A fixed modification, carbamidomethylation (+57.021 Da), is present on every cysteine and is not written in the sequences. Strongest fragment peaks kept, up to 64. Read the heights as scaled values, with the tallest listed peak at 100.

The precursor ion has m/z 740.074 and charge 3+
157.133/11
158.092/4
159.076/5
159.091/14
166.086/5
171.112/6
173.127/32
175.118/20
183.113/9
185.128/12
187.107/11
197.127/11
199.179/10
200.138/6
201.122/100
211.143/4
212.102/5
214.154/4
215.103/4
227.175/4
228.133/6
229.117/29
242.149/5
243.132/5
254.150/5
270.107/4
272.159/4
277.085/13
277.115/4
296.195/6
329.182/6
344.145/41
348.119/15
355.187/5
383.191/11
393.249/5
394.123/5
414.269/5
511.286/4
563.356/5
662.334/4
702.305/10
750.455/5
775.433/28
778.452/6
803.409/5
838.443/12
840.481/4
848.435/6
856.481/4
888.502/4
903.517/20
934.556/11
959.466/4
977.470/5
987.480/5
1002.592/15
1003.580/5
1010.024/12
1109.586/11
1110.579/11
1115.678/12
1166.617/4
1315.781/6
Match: DLDVM(ox)EALSLLVKPDGIFVK
Estimated confidence: 99%
Modifications: oxidation on M5 | Molecular formula: C101H168N22O31S | Matched intensity: 59% | Cleavages seen: 11 of 19 | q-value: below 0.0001 | Species: Phaeodactylum tricornutum | Observed mass: 2217.200 Da
Ions assigned:
157.133 int(AL-CO)
171.112 int(GI)
185.128 int(AL)
187.107 int(DV-CO)
197.127 y3++
199.179 int(LL-CO)
201.122 a2
215.103 int(DV)
227.175 int(LL)
229.117 b2
254.150 int(ALS-H2O)
270.107 int(PDG)
272.159 int(ALS)
277.085 int(M(ox)E)
344.145 b3
348.119 int(M(ox)EA)
383.191 int(PDGI)
393.249 y3
563.356 y5
750.455 y14++
775.433 y7
848.435 b16-NH3++
888.502 y16++
903.517 y8
1002.592 y9
1115.678 y10
1315.781 y12

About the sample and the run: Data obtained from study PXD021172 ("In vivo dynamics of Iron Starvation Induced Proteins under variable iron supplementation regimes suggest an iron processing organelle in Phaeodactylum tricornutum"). Origin (species): Phaeodactylum tricornutum. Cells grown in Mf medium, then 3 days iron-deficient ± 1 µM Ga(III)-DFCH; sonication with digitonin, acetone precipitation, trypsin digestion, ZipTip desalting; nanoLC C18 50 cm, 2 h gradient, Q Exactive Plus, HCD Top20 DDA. Sample details: material: cells. Cleaved with trypsin. Instrument: Q Exactive Plus.